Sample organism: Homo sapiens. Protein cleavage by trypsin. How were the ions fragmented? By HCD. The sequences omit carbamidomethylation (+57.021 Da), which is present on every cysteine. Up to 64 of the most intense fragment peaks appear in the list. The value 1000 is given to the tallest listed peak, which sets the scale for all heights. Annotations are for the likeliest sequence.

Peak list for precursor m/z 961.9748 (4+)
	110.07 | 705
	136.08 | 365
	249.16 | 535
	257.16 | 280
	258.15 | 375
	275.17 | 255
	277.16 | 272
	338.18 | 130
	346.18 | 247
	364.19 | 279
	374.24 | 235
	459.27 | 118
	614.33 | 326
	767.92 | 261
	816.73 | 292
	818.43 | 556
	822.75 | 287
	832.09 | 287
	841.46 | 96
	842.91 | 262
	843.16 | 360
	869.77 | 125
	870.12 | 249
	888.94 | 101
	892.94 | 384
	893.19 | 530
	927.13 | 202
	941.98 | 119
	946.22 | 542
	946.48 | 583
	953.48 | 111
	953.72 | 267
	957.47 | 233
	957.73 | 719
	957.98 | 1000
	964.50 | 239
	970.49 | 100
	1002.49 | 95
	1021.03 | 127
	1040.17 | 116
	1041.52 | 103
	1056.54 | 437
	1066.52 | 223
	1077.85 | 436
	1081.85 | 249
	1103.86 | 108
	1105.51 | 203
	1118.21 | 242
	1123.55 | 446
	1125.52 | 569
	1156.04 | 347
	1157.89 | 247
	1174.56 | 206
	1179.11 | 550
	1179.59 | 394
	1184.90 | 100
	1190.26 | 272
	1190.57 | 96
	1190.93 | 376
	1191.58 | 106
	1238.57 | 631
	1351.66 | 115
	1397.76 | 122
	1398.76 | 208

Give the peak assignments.
m/z 110.07: H immonium
m/z 136.08: Y immonium
m/z 249.16: a2+
m/z 257.16: y2-H2O+
m/z 258.15: y2-NH3+
m/z 275.17: y2+
m/z 277.16: b2+
m/z 338.18: int SIH
m/z 346.18: b3-H2O+
m/z 364.19: b3+
m/z 374.24: y3+
m/z 459.27: b4-H2O+
m/z 614.33: b5+
m/z 767.92: b14++
m/z 816.73: y21+++
m/z 818.43: y7+
m/z 832.09: b22+++
m/z 841.46: b7+
m/z 869.77: b23+++
m/z 892.94: y32++++
m/z 893.19: y32++++ 13C
m/z 927.13: b25+++
m/z 953.48: b8-NH3+
m/z 957.47: precursor-H2O++++
m/z 957.73: precursor-NH3++++
m/z 957.98: precursor-NH3++++ 13C
m/z 964.50: b17++
m/z 970.49: b8+
m/z 1021.03: b18++
m/z 1056.54: b19++
m/z 1066.52: y9+
m/z 1077.85: y29+++
m/z 1081.85: b29+++
m/z 1105.51: y19++
m/z 1123.55: y30+++
m/z 1156.04: y20++
m/z 1157.89: b31+++
m/z 1174.56: y11-CH4SO+
m/z 1179.11: b21++
m/z 1190.26: y32+++
m/z 1190.93: b32+++
m/z 1238.57: y11+
m/z 1351.66: y12+
m/z 1397.76: b13+
m/z 1398.76: b13+ 13C

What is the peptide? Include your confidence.
YISIHNLEASLGVHTYELAMNHLGDM(ox)TSEEVVQK - very strong, 99%